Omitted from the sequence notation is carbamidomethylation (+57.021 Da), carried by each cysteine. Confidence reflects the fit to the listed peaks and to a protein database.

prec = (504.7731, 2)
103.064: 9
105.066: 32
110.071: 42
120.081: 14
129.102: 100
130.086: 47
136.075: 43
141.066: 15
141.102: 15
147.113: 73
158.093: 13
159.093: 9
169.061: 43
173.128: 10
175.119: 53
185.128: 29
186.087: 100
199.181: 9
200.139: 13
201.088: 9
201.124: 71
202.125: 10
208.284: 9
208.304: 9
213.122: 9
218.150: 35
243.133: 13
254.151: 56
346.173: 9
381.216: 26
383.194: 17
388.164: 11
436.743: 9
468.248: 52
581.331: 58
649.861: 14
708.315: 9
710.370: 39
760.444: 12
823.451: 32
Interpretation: ANLEISYAK
Est. probability: 99%
Error: +2.9 ppm | Intensity explained: 64% | Bonds covered: 7 of 8 | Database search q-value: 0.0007 | Source protein: Nostrin (NOSTRIN, Q8IVI9) | Residues: 39-47 | Precursor neutral mass: 1007.532 Da
Fragment ions:
103.064: 9 ?
105.066: 32 ?
110.071: 42 ?
120.081: 14 ?
129.102: 100 y(1)-H2O
130.086: 47 y(1)-NH3
136.075: 43 imm(Y)
141.066: 15 ?
141.102: 15 ?
147.113: 73 y(1)
158.093: 13 a(2)
159.093: 9 ?
169.061: 43 b(2)-NH3
173.128: 10 ?
175.119: 53 ?
185.128: 29 ?
186.087: 100 b(2)
199.181: 9 ?
200.139: 13 y(2)-H2O
201.088: 9 ?
201.124: 71 y(2)-NH3
202.125: 10 ?
208.284: 9 ?
208.304: 9 ?
213.122: 9 ?
218.150: 35 y(2)
243.133: 13 int LE
254.151: 56 ?
346.173: 9 ?
381.216: 26 y(3)
383.194: 17 ?
388.164: 11 ?
436.743: 9 ?
468.248: 52 y(4)
581.331: 58 y(5)
649.861: 14 ?
708.315: 9 ?
710.370: 39 y(6)
760.444: 12 ?
823.451: 32 y(7)

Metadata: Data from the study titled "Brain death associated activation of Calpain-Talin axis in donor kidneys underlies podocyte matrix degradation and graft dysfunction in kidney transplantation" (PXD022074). Sample organism: Homo sapiens. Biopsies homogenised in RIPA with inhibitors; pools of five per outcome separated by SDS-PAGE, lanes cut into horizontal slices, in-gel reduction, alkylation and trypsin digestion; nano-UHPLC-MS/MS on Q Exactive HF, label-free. The sample: run type: fraction series; material: kidney cortex biopsy, pooled; fraction: gel slice 12. Enzyme used for proteolysis: trypsin. Acquisition was done on Q Exactive HF.